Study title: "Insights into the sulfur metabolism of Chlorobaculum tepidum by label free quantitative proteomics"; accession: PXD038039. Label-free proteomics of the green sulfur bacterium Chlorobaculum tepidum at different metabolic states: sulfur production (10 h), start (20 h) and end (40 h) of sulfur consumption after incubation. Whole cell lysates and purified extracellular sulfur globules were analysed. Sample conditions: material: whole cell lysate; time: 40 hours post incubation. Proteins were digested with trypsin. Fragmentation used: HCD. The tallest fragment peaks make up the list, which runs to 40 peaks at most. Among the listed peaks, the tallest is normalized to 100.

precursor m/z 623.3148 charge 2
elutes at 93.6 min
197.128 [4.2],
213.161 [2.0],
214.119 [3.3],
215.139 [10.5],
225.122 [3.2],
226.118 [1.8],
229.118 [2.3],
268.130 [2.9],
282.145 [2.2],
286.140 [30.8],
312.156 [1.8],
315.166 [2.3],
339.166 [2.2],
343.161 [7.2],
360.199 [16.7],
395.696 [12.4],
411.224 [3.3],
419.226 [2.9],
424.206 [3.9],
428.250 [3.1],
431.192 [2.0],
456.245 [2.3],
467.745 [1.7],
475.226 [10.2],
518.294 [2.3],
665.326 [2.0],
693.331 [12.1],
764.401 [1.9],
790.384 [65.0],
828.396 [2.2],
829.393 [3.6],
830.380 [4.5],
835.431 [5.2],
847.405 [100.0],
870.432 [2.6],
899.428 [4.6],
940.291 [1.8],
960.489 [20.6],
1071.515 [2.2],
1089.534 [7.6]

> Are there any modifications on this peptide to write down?
No, none.

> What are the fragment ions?
360.199 = y3 +NAR; 475.226 = y4 +D; 693.331 = y6 +AF; 790.384 = y7 +P; 395.696 = y7²⁺; 847.405 = y8 +G; 424.206 = y8²⁺; 960.489 = y9 +I; 1089.534 = y10 +E; 286.140 = b3 +GVE; 456.245 = b5 +IG; 1071.515 = b11; 829.393 = y8-H2O; 830.380 = y8-NH3; 268.130 = b3-H2O; 428.250 = a5; 226.118 = internal-GPA; 229.118 = internal-VE; 431.192 = internal-PAFD

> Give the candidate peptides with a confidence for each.
GVEIGPAFDNAR [0.99]

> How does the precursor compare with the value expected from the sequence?
The calculated m/z comes out at 623.3148, for an error of +0.1 ppm.

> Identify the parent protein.
Chorismate synthase (aroC, Q8KCI9), residues 261 to 272.

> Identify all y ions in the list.
y3, y4, y6, y7, y8, y9 and y10.

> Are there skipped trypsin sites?
No missed sites.